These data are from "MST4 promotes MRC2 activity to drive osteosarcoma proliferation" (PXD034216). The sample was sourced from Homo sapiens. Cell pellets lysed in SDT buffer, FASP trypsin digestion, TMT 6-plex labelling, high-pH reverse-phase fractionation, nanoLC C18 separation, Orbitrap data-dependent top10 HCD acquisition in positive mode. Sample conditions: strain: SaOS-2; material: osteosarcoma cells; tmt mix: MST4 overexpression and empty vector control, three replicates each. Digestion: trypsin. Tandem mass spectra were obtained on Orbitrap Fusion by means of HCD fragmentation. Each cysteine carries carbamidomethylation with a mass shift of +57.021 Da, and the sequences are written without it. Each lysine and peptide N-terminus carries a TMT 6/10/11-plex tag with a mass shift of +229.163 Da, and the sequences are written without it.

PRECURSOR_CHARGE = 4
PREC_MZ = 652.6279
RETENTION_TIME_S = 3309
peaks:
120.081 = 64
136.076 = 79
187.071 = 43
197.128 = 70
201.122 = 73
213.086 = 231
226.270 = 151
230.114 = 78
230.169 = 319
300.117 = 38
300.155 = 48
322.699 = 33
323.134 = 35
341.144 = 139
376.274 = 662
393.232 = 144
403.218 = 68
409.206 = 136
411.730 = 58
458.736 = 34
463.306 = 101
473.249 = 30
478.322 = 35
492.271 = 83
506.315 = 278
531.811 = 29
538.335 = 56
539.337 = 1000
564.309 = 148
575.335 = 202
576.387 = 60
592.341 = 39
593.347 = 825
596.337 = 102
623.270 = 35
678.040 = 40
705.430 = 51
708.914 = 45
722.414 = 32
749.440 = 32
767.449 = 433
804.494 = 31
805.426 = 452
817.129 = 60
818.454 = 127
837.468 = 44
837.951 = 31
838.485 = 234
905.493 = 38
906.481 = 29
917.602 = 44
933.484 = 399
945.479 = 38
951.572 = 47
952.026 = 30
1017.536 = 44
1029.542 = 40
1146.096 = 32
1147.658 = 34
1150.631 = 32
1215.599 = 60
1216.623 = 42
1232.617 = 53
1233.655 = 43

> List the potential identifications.
1) KQAFEELRDDLVELSK - very strong

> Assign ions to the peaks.
120.08  F immonium
230.17  intact tag
376.27  y1
463.31  y2
531.81  b5(2+)
564.31  b10(3+)
576.39  y3
596.34  b6(2+)
678.04  b13(3+)
705.43  y4
708.91  y10(2+)
722.41  b8-NH3(2+)
804.49  y5
837.95  y12(2+)
917.60  y6
952.03  b12(2+)
1147.66  y8

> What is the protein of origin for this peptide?
Pumilio homolog 3 (PUM3, Q15397), residues 196 to 211.

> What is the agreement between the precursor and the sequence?
Calculation gives m/z 652.6295, hence an error of -2.4 ppm.